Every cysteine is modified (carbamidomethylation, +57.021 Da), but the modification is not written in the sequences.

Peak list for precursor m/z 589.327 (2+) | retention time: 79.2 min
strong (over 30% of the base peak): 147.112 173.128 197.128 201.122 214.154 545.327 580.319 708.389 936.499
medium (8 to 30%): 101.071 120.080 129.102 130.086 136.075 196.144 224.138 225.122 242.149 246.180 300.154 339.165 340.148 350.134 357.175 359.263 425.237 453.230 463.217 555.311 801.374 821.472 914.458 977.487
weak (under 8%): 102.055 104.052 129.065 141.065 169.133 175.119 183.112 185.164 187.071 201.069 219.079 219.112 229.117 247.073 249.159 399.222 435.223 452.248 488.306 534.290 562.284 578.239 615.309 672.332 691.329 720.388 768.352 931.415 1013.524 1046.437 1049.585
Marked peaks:
m/z 147.112: y1
m/z 246.180: y2
m/z 359.263: y3
m/z 488.306: y4
m/z 545.327: y5
m/z 708.389: y6
m/z 821.472: y7
m/z 936.499: y8
m/z 1049.585: y9
m/z 242.149: b2
m/z 357.175: b3
m/z 129.102: y1-18
m/z 130.086: y1-17
m/z 224.138: b2-18
m/z 225.122: b2-17
m/z 339.165: b3-18
m/z 340.148: b3-17
m/z 452.248: b4-18
m/z 453.230: b4-17
m/z 615.309: b5-18
m/z 672.332: b6-18
m/z 801.374: b7-18
m/z 914.458: b8-18
m/z 1013.524: b9-18
m/z 101.071: a1
m/z 214.154: a2
m/z 580.319: prec-18^2
m/z 187.071: GE internal
m/z 201.122: LD-28 internal
m/z 229.117: LD internal
m/z 300.154: GEL internal
m/z 350.134: YGE internal
m/z 399.222: GELV internal
m/z 463.217: IYGE internal
m/z 102.055: Imm-E
m/z 136.075: Imm-Y
Sequences that fit:
1) QLDIYGELVK 99%
Modified residues: none
Elemental formula: C54H88N12O17
Theoretical neutral mass: 1176.6390 Da
Intensity explained: 75%
Bond coverage: 9 of 9
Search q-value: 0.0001
Species: Marchantia polymorpha
Measured neutral mass: 1176.639 Da

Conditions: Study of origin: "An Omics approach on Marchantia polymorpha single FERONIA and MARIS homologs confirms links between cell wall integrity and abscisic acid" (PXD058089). Sample origin: Marchantia polymorpha. Experimental condition: run type: fraction series; material: thallus with rhizoids; pooled conditions: Tak-1, Tak-2, Mpfer-1, Mpmri-1; extract: strong cation exchange fractionation; fraction: SCX fraction 6. Enzyme: trypsin. Fragmentation was carried out by HCD, with Q Exactive Plus as the instrument.